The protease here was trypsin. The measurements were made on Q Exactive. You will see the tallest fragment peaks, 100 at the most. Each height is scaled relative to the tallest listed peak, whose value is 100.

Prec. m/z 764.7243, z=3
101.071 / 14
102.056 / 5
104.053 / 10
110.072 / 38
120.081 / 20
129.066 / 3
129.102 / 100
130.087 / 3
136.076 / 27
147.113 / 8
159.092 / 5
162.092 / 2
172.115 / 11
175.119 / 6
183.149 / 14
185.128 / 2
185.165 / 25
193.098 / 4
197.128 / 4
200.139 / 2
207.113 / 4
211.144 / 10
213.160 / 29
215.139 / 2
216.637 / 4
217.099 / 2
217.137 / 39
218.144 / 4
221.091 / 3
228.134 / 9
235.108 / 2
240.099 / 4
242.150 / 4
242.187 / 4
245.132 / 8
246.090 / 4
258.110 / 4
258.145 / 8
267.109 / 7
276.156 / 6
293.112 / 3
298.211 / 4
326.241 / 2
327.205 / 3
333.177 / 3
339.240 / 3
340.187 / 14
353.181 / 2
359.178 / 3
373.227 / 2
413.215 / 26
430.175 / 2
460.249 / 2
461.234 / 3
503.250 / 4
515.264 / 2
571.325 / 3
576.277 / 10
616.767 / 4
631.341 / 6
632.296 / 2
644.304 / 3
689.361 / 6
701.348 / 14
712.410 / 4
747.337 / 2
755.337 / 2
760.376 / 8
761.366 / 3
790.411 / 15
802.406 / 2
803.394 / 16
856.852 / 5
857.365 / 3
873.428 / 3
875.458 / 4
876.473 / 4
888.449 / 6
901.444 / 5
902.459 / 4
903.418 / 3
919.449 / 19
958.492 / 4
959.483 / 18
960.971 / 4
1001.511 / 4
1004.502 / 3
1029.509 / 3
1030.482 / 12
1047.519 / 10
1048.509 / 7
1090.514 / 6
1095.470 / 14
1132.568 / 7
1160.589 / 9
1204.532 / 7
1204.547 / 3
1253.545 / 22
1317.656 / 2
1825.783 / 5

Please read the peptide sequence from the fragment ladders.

The precursor m/z of 764.7243 at charge 3+ translates to a neutral mass of 2291.151 Da.

y series, read from the C-terminus, beginning at water plus a proton (19.018):
y1 147.113: +128.095 = K
y2 276.156: +129.043 = E
y3 413.215: +137.059 = H
y4 576.277: +163.062 = Y
y5 689.361: +113.084 = L/I
y6 790.411: +101.050 = T
y7 919.449: +129.038 = E
y8 1047.519: +128.070 = Q
y9 1160.589: +113.070 = L/I
The gap from the last y ion to the whole peptide (MH+) is 1131.57, which corresponds to an unresolved gap

b series, read from the N-terminus, starting from a proton (1.007):
b2 245.132: +244.125 = tentatively F + P, or L/I + M, order unknown
b3 373.227: +128.095 = K
b? 712.410: +339.183 = an unresolved gap
b? 875.458: +163.048 = Y
b? 1004.502: +129.044 = E
b? 1132.568: +128.066 = Q

So far the sequence reads (244.125 Da)K(339.183 Da)YEQLQETLYHEK, with masses in place of the unread parts. L = Leu or Ile.

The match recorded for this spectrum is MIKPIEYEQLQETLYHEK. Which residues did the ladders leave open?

MI accounts for the 244.125 gap (calc. 244.125).
PIE accounts for the 339.183 gap (calc. 339.179).
Peptide mass: 2291.151 Da (calculated).

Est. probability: 0.99
Peak assignments: 129.102 y1-18, 217.137 a2, 110.072 imm. H, 136.076 imm. Y, 413.215 y3, 919.449 y7, 790.411 y6, 340.187 internal PIE, 101.071 imm. Q, 1030.482 y8-17, 576.277 y4, 1047.519 y8, 104.053 imm. M, 1160.589 y9, 258.145 y2-18, 147.113 y1, 245.132 b2, 1132.568 b9, 276.156 y2, 689.361 y5, 102.056 imm. E, 901.444 y7-18, 875.458 b7, 207.113 y3^2, 503.250 internal PIEY, 712.410 b6, 1029.509 y8-18, 130.087 y1-17, 1004.502 b8, 339.240 internal IKP, 515.264 internal TLYH, 632.296 internal PIEYE, 373.227 b3, 430.175 internal YHE, 802.406 b13^2